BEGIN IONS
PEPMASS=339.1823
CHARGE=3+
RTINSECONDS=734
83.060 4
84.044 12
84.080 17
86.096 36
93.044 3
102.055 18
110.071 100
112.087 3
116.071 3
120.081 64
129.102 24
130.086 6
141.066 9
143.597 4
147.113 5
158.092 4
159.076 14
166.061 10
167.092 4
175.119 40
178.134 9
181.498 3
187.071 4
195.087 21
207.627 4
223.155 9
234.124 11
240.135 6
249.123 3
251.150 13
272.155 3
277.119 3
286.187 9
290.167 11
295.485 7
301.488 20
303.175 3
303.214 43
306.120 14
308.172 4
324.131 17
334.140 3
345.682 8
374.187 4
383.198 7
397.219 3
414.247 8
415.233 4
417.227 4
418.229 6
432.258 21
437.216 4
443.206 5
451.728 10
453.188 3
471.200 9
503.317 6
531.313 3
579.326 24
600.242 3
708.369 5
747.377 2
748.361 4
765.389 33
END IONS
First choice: LHGEFEKR
ID confidence: 0.99
Modified residues: none
Share of listed intensity explained: 82%
Bonds covered: 7 of 7
Species: Toxoplasma gondii
Precursor neutral mass: 1014.525 Da
Stretches of unproven order: none
Labelled peaks: immonium H 110.071, immonium F 120.081, y2+ 303.214, y1+ 175.119, immonium L/I 86.096, y6+ 765.389, y4+ 579.326, y3+ 432.258, internal-HG 195.087, y7+++ 301.488, immonium E 102.055, internal-HGE 324.131, immonium K-NH3 84.080, internal-GE-CO 159.076, internal-HGE-H2O 306.120, b2+ 251.150, immonium E-H2O 84.044, y4++ 290.167, y7++ 451.728, y2-NH3+ 286.187, internal-HGEF 471.200, a2+ 223.155, y5-H2O++ 345.682, y3-H2O+ 414.247, y6++ 383.198, y5+ 708.369, y2-NH3++ 143.597, b3+ 308.172, internal-HG-CO 167.092, b4+ 437.216, internal-GE 187.071, y1-NH3+ 158.092, y3-NH3+ 415.233, y3-H2O++ 207.627, y6-NH3+ 748.361, internal-EF-CO 249.123, internal-EF 277.119, immonium R-NH3 112.087, internal-GEF 334.140, y6-H2O+ 747.377

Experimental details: Sample source (organism): Toxoplasma gondii ME49. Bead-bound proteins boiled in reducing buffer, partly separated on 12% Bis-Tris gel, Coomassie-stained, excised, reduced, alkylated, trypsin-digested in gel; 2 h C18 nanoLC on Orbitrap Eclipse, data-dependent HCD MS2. Conditions of this sample: strain: ME49; extract: in-gel tryptic digest. Digested with trypsin. Instrument: Orbitrap Eclipse.